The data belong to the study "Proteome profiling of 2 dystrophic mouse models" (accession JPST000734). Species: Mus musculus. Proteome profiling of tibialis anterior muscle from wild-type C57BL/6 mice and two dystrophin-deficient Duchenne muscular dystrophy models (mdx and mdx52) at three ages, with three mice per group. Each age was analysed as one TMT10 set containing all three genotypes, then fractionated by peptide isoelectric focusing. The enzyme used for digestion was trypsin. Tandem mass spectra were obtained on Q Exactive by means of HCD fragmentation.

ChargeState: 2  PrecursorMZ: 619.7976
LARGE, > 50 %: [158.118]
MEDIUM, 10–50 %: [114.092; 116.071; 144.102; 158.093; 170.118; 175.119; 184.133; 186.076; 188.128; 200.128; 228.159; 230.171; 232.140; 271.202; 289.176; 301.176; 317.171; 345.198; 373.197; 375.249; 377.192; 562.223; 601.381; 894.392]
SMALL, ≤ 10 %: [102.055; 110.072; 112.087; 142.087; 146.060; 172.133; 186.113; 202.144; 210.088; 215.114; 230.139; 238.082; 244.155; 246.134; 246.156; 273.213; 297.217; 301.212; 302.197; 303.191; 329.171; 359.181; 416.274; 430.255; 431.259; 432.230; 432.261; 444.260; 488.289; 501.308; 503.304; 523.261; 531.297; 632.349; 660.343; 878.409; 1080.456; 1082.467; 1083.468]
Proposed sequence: (tmt)-DSVEW(diox)EGR
Posterior probability: 0.90
Mods: a TMT 6/10/11-plex tag on the N-terminus and dioxidation on W5; Intensity explained: 23%; Bonds covered: 7 of 7; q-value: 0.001; Species: Mus musculus; Observed mass: 1237.581 Da
Identified fragments: 175.119 -> y1 +R, 232.140 -> y2 +G, 894.392 -> y7, 345.198 -> b1 +(tmt)-D, 432.230 -> b2 +S, 531.297 -> b3 +V, 660.343 -> b4 +E, 878.409 -> b5 +W(diox), 158.093 -> y1-NH3, 215.114 -> y2-NH3, 562.223 -> y4-NH3, 503.304 -> a3, 632.349 -> a4, 102.055 -> immonium E, 112.087 -> immonium R-NH3, 230.171 -> intact tag